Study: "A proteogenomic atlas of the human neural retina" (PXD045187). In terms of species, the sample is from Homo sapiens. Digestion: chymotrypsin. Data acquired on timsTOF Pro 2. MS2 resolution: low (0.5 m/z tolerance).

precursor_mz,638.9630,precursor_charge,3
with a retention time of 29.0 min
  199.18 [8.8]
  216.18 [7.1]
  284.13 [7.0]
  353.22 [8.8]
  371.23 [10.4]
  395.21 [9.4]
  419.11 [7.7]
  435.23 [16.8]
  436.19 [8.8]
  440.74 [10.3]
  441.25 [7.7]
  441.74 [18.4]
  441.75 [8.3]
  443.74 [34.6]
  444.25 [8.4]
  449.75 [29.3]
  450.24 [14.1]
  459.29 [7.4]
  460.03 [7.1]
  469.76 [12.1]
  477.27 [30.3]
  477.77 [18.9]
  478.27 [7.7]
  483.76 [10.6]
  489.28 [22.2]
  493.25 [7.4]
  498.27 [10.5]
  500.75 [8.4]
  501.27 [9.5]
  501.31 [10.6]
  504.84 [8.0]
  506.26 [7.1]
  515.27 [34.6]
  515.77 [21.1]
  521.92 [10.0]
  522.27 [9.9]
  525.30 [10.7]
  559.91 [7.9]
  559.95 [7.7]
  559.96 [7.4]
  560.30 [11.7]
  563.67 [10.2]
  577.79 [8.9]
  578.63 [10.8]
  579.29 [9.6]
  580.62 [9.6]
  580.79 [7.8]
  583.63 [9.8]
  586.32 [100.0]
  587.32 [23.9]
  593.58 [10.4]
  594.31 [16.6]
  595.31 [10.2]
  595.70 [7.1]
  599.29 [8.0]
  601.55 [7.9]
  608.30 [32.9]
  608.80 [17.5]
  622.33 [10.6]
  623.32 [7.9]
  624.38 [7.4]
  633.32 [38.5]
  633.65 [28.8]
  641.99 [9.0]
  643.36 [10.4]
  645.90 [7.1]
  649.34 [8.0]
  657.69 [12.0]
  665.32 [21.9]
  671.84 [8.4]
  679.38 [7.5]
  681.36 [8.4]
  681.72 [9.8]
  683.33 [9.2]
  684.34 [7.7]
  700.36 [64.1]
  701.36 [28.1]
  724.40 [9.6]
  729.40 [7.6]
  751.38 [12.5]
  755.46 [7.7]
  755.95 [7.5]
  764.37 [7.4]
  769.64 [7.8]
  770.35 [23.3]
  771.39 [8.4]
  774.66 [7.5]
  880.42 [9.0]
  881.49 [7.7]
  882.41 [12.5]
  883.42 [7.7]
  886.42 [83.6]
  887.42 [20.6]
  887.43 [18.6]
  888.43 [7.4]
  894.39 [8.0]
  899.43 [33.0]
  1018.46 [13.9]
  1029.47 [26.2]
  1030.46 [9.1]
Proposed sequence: KSKDYEFMWNPHLGY - confident
Modifications: none | Monoisotopic mass: 1913.8771 Da | Share of listed intensity explained: 44% | Bonds covered: 10 of 14 | Protein match: Creatine kinase B-type (CKB, P12277) | Protein positions: 265-279 | Species: Homo sapiens | Residues the ladder does not order: K3-D4, H12-Y15
Ions assigned: b2 216.18 | y7^2 443.74 | b7^2 449.75 | b4 459.29 | y4 489.28 | b8-H2O^2 506.26 | b8^2 515.27 | y5 586.32 | y5 M+1 587.32 | a5 594.31 | b9^2 608.30 | b5 622.33 | precursor-H2O^3 633.32 | b10^2 665.32 | y6-NH3 683.33 | y6 700.36 | y6 M+1 701.36 | b6 751.38 | b7-H2O 880.42 | y7 886.42 | y7 M+1 887.42 | y14^2 894.39 | b8 1029.47 | b8 M+1 1030.46